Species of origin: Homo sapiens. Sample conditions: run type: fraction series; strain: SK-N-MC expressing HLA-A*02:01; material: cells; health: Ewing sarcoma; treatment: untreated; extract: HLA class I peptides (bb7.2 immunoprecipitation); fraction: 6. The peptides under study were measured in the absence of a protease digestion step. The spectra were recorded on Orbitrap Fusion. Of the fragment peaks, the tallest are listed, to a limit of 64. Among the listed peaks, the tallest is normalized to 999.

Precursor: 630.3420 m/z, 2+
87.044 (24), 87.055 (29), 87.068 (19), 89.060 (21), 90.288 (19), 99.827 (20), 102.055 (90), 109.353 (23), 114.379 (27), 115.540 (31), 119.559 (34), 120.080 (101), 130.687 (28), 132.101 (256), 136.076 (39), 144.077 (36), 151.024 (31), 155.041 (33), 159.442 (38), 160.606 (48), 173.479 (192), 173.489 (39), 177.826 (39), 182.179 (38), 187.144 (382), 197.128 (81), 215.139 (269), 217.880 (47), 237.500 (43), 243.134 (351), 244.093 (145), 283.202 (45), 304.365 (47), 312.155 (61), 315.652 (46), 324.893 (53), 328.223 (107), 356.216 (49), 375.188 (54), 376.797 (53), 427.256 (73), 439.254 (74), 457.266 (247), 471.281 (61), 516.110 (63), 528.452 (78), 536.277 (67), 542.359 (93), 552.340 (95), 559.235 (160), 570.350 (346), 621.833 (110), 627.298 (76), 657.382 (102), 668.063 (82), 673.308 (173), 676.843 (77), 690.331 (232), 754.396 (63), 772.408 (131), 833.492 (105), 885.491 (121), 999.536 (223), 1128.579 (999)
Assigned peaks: 1128.579 is b10 | 187.144 is a2 | 243.134 is y2-H2O | 570.350 is b5 | 215.139 is b2 | 132.101 is y1 | 457.266 is b4 | 690.331 is y6 | 999.536 is b9 | 673.308 is y6-NH3 | 244.093 is internal NE | 772.408 is b7 | 885.491 is b8 | 621.833 is precursor-NH3^2 | 328.223 is b3 | 657.382 is b6 | 552.340 is b5-H2O | 542.359 is a5 | 102.055 is Imm-E | 197.128 is b2-H2O | 439.254 is b4-H2O | 754.396 is b7-H2O | 375.188 is y3 | 356.216 is internal LLE | 87.055 is Imm-N
Candidates: {"TLLEISDLNEL": "very strong, 99%"}
PTMs: none; Molecular formula: C55H94N12O21; Cleavages seen: 9 of 10; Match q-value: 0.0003; Protein match: Large ribosomal subunit protein bL12m (MRPL12, P52815); Protein positions: 75-85; Taxon: Homo sapiens; Residues the ladder does not order: T1-L2